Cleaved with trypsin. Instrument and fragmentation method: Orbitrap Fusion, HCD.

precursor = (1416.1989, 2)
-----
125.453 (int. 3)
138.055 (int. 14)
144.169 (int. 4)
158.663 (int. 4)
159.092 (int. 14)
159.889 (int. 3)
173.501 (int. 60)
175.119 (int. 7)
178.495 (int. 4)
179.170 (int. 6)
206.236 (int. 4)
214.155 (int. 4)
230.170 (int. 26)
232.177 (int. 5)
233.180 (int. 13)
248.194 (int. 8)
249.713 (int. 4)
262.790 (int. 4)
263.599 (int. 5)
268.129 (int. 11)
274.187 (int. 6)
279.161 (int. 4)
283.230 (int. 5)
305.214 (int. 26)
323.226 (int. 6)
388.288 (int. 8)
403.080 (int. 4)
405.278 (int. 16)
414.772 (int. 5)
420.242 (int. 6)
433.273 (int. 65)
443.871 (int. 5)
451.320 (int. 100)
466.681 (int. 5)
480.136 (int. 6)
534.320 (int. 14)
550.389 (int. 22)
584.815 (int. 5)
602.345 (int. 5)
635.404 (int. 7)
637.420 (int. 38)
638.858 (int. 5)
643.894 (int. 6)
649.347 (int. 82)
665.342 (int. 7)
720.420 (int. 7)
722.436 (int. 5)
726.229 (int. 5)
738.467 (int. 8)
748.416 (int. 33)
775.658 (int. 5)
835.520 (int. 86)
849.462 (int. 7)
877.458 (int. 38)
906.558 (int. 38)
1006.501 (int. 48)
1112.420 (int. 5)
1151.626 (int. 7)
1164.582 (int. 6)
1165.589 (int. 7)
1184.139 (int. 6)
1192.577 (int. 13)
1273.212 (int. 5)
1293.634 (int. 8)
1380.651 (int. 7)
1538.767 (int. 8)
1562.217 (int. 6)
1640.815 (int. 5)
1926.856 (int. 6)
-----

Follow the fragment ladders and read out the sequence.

From precursor m/z 1416.1989 and charge 2+, the neutral mass comes to 2830.383 Da.

y series (read from the C-terminus; start 19.018, water plus a proton):
y1 451.320: +432.302 = K(+304.21)
y2 550.389: +99.069 = V
y3 637.420: +87.031 = S
y4 738.467: +101.047 = T
y5 835.520: +97.053 = P
y6 906.558: +71.038 = A
y(n) 1538.767: +632.209 = an open gap
Whole peptide (MH+) minus the last y ion: 1292.62 = an open gap

b ladder, starting at 1.007 for a proton, read from the N-terminus:
b1 433.273: +432.266 = Q with the terminal +304.21
b2 534.320: +101.047 = T
b3 649.347: +115.027 = D
b4 748.416: +99.069 = V
b5 877.458: +129.042 = E
b6 1006.501: +129.043 = E
b7 1192.577: +186.076 = W
b8 1293.634: +101.057 = T
b9 1380.651: +87.017 = S

From b 1380.651, y 906.558 and the neutral mass: 545.19 = an open gap

The steps fix (tmtpro)-QTDVEEWTS[545.19 Da]APTSVK(tmtpro), where a mass stands for residues that they leave open.

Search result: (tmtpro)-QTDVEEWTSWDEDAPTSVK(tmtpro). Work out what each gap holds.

545.19 = WDED (calculated 545.176)
The peptide's calculated mass is 2830.379 Da.

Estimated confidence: near certain, 99%
Annotation: 159.092 is immonium W | 305.214 is whole tag | 405.278 is a(1) | 433.273 is b(1) | 451.320 is y(1) | 534.320 is b(2) | 550.389 is y(2) | 637.420 is y(3) | 649.347 is b(3) | 720.420 is a(4) | 738.467 is y(4) | 748.416 is b(4) | 835.520 is y(5) | 849.462 is a(5) | 877.458 is b(5) | 906.558 is y(6) | 1006.501 is b(6) | 1164.582 is a(7) | 1165.589 is a(7) M+1 | 1192.577 is b(7) | 1293.634 is b(8) | 1380.651 is b(9) | 1538.767 is y(11)